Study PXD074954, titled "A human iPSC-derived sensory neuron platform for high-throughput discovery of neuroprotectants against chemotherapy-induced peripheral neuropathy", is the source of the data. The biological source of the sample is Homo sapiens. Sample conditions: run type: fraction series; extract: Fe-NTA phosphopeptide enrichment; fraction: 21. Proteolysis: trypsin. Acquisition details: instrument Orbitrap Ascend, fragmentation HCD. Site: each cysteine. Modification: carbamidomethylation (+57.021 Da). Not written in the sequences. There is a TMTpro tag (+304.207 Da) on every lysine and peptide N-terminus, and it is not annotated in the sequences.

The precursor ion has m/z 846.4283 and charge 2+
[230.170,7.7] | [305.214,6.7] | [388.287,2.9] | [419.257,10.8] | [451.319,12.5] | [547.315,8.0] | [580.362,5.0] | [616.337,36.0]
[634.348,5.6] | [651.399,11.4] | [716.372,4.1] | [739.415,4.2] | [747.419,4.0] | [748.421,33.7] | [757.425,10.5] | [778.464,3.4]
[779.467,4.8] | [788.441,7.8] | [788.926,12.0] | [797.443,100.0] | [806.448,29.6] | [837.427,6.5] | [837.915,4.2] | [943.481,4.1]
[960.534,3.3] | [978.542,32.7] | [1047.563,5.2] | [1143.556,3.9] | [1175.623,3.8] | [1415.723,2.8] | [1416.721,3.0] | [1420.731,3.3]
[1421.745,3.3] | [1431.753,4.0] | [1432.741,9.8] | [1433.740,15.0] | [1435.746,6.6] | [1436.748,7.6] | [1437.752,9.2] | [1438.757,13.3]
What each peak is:
305.214  tag ion
419.257  b1
451.319  y1
547.315  b2
580.362  y2
616.337  b3-H3PO4
651.399  y3
797.443  p-H3PO4²⁺
837.427  p-H2O²⁺
837.915  p-NH3²⁺
943.481  b6-H3PO4
960.534  y6-H2O
978.542  y6
1047.563  y7-H3PO4
1143.556  b8-H3PO4
1175.623  y8-H3PO4
Top hit: NQS(ph)PTEAEK
How sure: almost certain, 98%
Formula: C56[13C]14H117N14[15N]4O27P
Calculated monoisotopic mass: 1690.8424 Da
Precursor error: -0.2 ppm
Intensity explained: 55%
Bond coverage: 6 of 8
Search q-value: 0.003
Protein: Nuclear pore complex protein Nup88 (NUP88, Q99567)
Residues: 33-41
Protein's organism: Homo sapiens
Neutral mass: 1690.842 Da